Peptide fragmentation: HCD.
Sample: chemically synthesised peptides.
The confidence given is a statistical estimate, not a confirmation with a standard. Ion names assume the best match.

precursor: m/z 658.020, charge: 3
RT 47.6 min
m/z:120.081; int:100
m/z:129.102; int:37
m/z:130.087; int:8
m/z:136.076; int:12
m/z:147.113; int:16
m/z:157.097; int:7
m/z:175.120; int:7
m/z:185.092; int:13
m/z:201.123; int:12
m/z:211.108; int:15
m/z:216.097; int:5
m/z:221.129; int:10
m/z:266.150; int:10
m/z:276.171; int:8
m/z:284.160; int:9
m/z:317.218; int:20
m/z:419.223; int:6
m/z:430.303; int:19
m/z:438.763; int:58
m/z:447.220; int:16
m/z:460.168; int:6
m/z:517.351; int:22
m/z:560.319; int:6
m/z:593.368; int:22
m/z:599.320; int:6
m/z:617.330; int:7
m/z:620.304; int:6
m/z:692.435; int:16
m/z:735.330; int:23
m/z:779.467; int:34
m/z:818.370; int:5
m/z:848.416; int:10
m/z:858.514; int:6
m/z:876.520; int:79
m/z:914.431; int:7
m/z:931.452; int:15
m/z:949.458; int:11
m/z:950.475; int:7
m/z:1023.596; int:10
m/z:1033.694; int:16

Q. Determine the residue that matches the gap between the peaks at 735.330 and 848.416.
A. The gap is 113.086, which matches leucine or isoleucine (L/I), residue mass 113.084.

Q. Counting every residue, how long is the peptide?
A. It contains 17 residues.

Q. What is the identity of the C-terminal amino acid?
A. Lysine, written K.

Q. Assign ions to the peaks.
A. 147.113 y1+ +K; 317.218 y3+ +GL; 430.303 y4+ +I; 593.368 y5+ +Y; 692.435 y6+ +V; 779.467 y7+ +S; 876.520 y8+ +P; 438.763 y8++; 1023.596 y9+ +F; 276.171 b2+ +FK; 620.304 b5+ +NTE; 735.330 b6+ +D; 848.416 b7+ +I; 949.458 b8+ +T; 129.102 y1-H2O+; 130.087 y1-NH3+; 858.514 y8-H2O+; 931.452 b8-H2O+; 157.097 internal PS-CO; 185.092 internal PS; 216.097 internal NT; 266.150 internal PSV-H2O; 284.160 internal PSV; 460.168 internal NTED; 617.330 internal PSVYIG; 120.081 imm(F); 136.076 imm(Y)

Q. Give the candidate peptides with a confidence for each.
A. FKNTEDITFPSVYIGLK
Posterior probability: 99%

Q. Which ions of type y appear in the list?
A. y1, y3, y4, y5, y6, y7, y8 and y9.